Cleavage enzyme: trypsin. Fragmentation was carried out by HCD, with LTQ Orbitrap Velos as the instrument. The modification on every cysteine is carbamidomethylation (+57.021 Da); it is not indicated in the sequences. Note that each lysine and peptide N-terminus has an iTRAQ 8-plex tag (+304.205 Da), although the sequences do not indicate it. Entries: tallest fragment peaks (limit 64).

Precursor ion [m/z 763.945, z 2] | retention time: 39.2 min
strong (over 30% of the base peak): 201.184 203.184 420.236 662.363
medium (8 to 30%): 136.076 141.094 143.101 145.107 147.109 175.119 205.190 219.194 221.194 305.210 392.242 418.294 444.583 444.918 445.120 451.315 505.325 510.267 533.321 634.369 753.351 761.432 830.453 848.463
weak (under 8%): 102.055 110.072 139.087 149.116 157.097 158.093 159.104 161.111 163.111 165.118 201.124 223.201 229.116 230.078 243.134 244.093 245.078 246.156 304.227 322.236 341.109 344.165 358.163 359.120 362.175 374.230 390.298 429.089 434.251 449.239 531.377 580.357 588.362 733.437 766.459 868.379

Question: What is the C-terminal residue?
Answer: Lysine, symbol K.

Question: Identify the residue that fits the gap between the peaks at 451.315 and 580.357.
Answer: Here the gap is 129.042, a match for glutamate (E) with its residue mass of 129.043.

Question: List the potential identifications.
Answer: DLEVSVEK
Certainty: 0.99

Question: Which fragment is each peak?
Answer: 102.055 (E immonium), 305.210 (intact tag), 392.242 (a1), 420.236 (b1), 451.315 (y1), 505.325 (a2), 533.321 (b2), 580.357 (y2), 634.369 (a3), 662.363 (b3), 733.437 (a4), 761.432 (b4), 766.459 (y4), 830.453 (b5-H2O), 848.463 (b5)

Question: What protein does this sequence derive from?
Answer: BAG family molecular chaperone regulator 1 (Bag1, B0K019, Rattus norvegicus), residues 248 to 255; number of other genes with the same peptide: 1.

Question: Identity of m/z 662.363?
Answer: What appears at m/z 662.363 is b3, namely the first 3 residues (DLE), charge 1+.

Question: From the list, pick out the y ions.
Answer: y1, y2 and y4.